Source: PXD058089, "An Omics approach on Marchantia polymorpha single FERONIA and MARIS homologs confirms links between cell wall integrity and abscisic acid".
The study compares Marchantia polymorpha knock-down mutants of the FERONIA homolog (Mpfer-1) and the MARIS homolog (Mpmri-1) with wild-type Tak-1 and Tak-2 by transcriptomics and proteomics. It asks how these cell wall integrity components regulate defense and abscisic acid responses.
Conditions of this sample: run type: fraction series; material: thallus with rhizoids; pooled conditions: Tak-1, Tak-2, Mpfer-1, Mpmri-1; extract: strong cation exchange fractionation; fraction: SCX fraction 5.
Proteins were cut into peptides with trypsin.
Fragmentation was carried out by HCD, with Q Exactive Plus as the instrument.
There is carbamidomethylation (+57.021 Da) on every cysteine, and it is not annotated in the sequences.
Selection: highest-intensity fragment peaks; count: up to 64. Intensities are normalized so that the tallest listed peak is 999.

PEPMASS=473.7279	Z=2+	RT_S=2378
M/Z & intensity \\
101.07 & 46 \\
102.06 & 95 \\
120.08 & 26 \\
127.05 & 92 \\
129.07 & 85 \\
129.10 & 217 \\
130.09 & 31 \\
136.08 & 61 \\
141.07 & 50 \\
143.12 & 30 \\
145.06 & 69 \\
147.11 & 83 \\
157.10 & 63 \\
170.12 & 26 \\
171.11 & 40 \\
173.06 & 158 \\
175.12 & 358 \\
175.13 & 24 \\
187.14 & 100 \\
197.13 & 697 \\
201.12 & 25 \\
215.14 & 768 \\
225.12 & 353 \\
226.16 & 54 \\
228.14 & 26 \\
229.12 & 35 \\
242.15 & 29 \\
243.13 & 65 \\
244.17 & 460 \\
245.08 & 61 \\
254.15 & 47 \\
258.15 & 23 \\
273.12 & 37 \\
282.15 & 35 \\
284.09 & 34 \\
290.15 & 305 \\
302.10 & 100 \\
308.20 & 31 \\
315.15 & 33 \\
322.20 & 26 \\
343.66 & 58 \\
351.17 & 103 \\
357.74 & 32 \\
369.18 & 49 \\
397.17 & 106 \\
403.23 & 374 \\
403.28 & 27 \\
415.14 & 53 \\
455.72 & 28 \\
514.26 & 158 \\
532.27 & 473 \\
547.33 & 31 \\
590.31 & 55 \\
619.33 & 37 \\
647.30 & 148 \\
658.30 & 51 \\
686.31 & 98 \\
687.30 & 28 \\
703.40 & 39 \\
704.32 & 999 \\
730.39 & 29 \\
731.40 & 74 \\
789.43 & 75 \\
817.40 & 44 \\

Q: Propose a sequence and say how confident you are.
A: ELGDELDR (firm, 99%)

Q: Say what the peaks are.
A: y(1) = 175.12 | y(2) = 290.15 | y(3) = 403.23 | y(4) = 532.27 | y(5) = 647.30 | y(6) = 704.32 | y(7) = 817.40 | b(2) = 243.13 | y(2)-NH3 = 273.12 | y(4)-H2O = 514.26 | y(5)-H2O^2 = 315.15 | y(6)-H2O = 686.31 | y(6)-NH3 = 687.30 | y(6)-H2O^2 = 343.66 | b(2)-H2O = 225.12 | b(3)-H2O = 282.15 | b(4)-H2O = 397.17 | a(1) = 102.06 | a(2) = 215.14 | internal-LG-CO = 143.12 | internal-GD-CO = 145.06 | internal-LG = 171.11 | internal-GD = 173.06 | internal-LD-CO = 201.12 | internal-LD = 229.12 | internal-DE = 245.08 | internal-GDE-H2O = 284.09 | internal-GDE = 302.10